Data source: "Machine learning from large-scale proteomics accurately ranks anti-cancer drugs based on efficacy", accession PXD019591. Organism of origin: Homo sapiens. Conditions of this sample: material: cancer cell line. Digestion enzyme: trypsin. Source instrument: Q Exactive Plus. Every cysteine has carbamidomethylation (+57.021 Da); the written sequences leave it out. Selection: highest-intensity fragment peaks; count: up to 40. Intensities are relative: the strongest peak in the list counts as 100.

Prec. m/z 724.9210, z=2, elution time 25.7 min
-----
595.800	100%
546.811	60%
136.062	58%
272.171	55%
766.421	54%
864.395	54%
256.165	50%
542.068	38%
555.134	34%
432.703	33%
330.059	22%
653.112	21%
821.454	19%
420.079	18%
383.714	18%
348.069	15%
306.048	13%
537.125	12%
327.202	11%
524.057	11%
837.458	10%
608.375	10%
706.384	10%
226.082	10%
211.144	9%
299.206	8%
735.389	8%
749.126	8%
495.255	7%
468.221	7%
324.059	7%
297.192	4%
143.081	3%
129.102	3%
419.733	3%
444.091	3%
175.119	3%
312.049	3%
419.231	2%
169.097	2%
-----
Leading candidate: unassigned
Measured neutral mass: 1447.827 Da